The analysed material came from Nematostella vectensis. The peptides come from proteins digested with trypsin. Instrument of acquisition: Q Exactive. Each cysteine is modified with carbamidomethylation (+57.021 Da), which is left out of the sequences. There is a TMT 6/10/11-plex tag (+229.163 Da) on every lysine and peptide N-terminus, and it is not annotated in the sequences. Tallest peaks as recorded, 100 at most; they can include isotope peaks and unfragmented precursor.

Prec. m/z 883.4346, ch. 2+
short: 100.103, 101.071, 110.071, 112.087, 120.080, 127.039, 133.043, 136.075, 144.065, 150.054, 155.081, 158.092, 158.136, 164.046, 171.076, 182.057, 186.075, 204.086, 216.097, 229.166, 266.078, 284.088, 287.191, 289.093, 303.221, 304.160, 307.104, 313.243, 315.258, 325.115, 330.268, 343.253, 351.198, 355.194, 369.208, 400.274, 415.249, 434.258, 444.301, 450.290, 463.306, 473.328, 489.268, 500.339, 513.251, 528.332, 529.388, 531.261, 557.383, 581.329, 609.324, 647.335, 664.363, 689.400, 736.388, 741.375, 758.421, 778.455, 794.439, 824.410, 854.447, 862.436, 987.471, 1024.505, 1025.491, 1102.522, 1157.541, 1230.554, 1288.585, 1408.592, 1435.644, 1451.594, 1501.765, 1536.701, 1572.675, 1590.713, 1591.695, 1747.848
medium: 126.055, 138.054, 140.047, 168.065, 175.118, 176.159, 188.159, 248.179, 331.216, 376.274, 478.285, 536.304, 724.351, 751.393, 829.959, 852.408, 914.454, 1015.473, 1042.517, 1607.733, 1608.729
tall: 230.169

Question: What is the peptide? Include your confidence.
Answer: TFMDQYSQCK (99%)

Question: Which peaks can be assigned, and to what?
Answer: 230.169 = tag ion, 724.351 = b4, 331.216 = b1, 376.274 = y1, 1042.517 = y6, 536.304 = y2, 751.393 = y4, 914.454 = y5, 478.285 = b2, 852.408 = b5, 1015.473 = b6, 664.363 = y3, 1288.585 = y8, 609.324 = b3, 1435.644 = y9, 303.221 = a1, 1025.491 = y6-NH3, 1157.541 = y7, 136.075 = imm Y, 824.410 = a5, 450.290 = a2, 513.251 = y6-NH3^2, 987.471 = a6, 647.335 = y3-NH3, 581.329 = a3, 101.071 = imm Q, 120.080 = imm F, 133.043 = imm C(cam), 1024.505 = y6-H2O, 1230.554 = b8

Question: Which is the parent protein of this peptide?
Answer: Uncharacterized protein (NEMVEDRAFT_v1g171940, A7SLQ1), residues 866 to 875.

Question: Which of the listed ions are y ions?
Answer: y1, y2, y3, y4, y5, y6, y7, y8 and y9.

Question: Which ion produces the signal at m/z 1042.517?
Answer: What appears at m/z 1042.517 is y6, namely the last 6 residues (QYSQCK), charge 1+.